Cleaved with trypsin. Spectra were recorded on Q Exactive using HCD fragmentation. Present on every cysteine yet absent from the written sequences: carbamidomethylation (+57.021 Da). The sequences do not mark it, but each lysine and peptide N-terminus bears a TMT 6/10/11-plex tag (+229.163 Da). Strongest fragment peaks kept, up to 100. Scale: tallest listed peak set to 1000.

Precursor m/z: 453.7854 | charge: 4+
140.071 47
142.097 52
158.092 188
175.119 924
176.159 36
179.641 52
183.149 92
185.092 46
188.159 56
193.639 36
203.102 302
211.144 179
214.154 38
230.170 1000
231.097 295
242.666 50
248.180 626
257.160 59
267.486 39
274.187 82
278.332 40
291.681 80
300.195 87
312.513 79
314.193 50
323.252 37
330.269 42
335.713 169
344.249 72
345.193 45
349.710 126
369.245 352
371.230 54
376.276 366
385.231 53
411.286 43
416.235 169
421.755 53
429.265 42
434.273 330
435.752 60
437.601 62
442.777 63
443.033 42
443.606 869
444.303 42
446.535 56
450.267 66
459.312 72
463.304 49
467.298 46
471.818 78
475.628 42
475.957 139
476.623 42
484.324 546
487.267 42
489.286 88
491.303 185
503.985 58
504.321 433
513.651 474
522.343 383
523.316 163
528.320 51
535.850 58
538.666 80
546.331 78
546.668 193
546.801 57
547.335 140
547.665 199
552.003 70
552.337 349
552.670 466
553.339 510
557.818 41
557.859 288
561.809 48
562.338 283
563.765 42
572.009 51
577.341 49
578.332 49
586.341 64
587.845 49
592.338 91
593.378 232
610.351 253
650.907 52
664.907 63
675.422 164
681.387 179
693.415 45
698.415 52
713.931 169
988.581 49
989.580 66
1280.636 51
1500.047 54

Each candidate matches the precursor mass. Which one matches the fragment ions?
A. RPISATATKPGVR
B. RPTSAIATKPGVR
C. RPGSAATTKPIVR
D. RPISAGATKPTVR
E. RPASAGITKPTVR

Candidate C: RPGSAATTKPIVR. Matched b and y ion counts: 6 for A, 7 for B, 19 for C, 6 for D and 8 for E.

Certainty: 0.99
Identified fragments:
158.09	y1-NH3
175.12	y1
193.64	b1^2+
230.17	tag ion
242.67	y4^2+
257.16	y2-NH3
274.19	y2
314.19	b4^2+
349.71	b5^2+
385.23	b6^2+
435.75	b7^2+
443.61	b9^3+
463.30	y6-NH3^2+
467.30	y4-NH3
471.82	y6^2+
475.96	b10^3+
484.32	y4
513.65	b11^3+
522.34	y7^2+
523.32	b3-NH3
557.86	y8^2+
593.38	y9^2+
610.35	b4-NH3
664.91	b9^2+
681.39	b5-NH3
698.42	b5
713.93	y12^2+